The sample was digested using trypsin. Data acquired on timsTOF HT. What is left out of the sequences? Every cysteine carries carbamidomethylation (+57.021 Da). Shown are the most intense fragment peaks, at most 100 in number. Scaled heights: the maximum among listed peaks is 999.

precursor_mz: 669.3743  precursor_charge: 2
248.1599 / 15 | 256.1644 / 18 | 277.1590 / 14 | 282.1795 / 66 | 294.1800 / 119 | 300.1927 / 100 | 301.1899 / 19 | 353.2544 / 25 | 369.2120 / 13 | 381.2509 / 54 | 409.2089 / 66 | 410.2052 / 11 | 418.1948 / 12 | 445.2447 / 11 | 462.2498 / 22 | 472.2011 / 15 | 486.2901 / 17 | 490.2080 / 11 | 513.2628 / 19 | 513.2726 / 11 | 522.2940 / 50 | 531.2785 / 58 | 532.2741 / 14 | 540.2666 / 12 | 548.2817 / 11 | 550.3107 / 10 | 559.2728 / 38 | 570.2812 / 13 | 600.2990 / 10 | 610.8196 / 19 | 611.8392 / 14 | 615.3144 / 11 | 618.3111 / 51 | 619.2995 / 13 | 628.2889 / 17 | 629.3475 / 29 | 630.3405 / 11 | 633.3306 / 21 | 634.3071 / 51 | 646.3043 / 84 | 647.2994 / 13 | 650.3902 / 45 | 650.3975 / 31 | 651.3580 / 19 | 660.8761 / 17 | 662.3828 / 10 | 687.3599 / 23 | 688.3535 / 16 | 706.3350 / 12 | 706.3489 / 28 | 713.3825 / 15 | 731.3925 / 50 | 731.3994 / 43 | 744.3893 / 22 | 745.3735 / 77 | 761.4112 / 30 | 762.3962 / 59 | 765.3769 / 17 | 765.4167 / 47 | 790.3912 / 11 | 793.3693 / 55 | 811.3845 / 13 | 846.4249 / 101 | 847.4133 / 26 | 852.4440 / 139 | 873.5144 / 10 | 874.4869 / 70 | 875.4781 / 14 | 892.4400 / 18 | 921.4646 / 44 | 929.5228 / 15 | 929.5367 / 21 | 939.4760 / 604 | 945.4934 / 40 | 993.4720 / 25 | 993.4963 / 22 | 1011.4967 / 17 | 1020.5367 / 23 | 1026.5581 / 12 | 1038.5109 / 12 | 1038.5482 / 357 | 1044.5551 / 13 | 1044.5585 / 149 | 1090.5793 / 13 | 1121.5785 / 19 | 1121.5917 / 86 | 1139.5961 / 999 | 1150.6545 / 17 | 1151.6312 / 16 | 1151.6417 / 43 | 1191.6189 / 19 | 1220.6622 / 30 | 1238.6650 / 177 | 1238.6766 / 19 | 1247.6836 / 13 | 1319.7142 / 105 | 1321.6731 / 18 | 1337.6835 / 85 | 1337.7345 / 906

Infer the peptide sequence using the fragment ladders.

The neutral mass calculated from the precursor m/z 669.3743 and charge 2+ is 1336.734 Da.

y series, C-terminal residue first, counted from water plus a proton (19.018):
y2 294.1800: +275.1622 = possibly F + K
y3 409.2089: +115.0289 = D
y4 522.2940: +113.0851 = L/I
y5 650.3902: +128.0962 = K
y6 765.4167: +115.0265 = D
y7 852.4440: +87.0273 = S
y8 939.4760: +87.0320 = S
y9 1038.5482: +99.0722 = V
y10 1139.5961: +101.0479 = T
y11 1238.6650: +99.0689 = V
Whole peptide (MH+) minus the last y ion: 99.08 = V

Here is the b series, read from the N-terminus and starting from a proton (1.007):
b 300.1927: +299.1854 = an unread stretch
b 486.2901: +186.0974 = possibly W, or S + V
b 688.3535: +202.0634 = possibly A + M, or D + S
b 929.5367: +241.1832 = possibly K + L/I
b 1044.5585: +115.0218 = D
b 1191.6189: +147.0604 = F
From the last b ion up to MH+ less water: 128.11 = K

The matched sequence, VVTVSSDKIDFK, has a theoretical mass of 1336.724 Da. The mass differences alone cannot distinguish L from I.

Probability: 0.99
Identified fragments:
y10	1139.60
parent	1337.73
y8	939.48
y9	1038.55
y11	1238.67
b10	1044.56
y7	852.44
y2	294.18
b3	300.19
b3-18	282.18
y3	409.21
b4-18	381.25
y4	522.29
y6	765.42
y5	650.39
y8-18	921.46
y11-18	1220.66
y9-18	1020.54
b9	929.54
b11	1191.62
y10-18	1121.58
b5	486.29
b7	688.35
y2-17	277.16
internal SSDK	418.19
b10-18	1026.56